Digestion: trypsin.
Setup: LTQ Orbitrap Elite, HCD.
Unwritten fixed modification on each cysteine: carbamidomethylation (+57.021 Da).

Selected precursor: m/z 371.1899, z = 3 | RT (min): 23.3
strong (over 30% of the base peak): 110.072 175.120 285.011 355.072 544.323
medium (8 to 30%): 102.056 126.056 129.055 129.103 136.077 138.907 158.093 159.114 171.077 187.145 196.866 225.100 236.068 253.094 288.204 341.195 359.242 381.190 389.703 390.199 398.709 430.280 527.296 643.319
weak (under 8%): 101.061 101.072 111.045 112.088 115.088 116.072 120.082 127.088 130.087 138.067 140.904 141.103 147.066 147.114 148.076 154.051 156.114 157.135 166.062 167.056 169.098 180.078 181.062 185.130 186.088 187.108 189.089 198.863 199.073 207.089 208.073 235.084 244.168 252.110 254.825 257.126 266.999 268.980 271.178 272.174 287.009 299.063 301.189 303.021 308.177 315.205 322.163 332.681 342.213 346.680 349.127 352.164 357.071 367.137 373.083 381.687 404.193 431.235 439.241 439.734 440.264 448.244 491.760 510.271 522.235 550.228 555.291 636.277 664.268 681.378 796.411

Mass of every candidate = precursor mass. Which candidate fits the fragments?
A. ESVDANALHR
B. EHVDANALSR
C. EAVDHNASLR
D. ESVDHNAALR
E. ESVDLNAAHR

D. In terms of matched b and y ions, the counts are 7 for A, 2 for B, 3 for C, 11 for D and 7 for E.

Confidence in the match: 99%
Interpreted peaks:
mz,ion
102.056,a1
110.072,Imm-H
112.088,Imm-R-NH3
158.093,y1-NH3
175.120,y1
189.089,a2
199.073,b2-H2O
257.126,int(NAA)
271.178,y2-NH3
288.204,y2
332.681,y6-NH3++
341.195,y6++
342.213,y3-NH3
352.164,int(VDH)
359.242,y3
367.137,int(DHN)
389.703,y7-H2O++
390.199,y7-NH3++
398.709,y7++
430.280,y4
439.241,y8-H2O++
439.734,y8-NH3++
448.244,y8++
491.760,y9++
527.296,y5-NH3
544.323,y5
550.228,b5-H2O
664.268,b6-H2O
681.378,y6
796.411,y7